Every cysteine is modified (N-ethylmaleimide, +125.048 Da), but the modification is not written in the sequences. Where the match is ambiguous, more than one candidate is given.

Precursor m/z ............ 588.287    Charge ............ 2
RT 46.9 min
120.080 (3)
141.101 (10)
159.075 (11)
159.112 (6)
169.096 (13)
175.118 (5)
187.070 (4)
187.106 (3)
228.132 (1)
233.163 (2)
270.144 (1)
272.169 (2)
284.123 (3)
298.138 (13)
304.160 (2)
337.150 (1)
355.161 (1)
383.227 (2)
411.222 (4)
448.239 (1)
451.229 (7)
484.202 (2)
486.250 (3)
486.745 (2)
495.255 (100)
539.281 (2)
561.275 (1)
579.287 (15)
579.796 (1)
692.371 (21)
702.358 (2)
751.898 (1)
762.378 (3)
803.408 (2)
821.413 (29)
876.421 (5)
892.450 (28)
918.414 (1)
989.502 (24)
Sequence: DAPAEIQFER
P(correct): 99%
Other candidates: none found
Modified residues: none
Chemical formula: C51H78N14O18
Bond coverage: 8 of 9
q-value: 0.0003
Measured neutral mass: 1174.559 Da
Order not fixed by the main ion series: D1-A2
Annotated peaks: 175.118 = y1 +R | 304.160 = y2 +E | 451.229 = y3 +F | 579.287 = y4 +Q | 692.371 = y5 +I | 821.413 = y6 +E | 892.450 = y7 +A | 989.502 = y8 +P | 495.255 = y8++ | 187.070 = b2 +DA | 284.123 = b3 +P | 355.161 = b4 +A | 484.202 = b5 +E | 561.275 = y4-H2O | 803.408 = y6-H2O | 486.250 = y8-H2O++ | 486.745 = y8-NH3++ | 337.150 = b4-H2O | 159.075 = a2 | 141.101 = internal AP-CO | 169.096 = internal AP | 298.138 = internal PAE | 411.222 = internal PAEI | 539.281 = internal PAEIQ | 120.080 = imm. F

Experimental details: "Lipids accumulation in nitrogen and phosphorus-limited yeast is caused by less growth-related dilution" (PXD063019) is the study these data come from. Species in the dataset: Yarrowia lipolytica and Rhodotorula toruloides. The protein sample was treated with trypsin for digestion. Ions fragmented via HCD.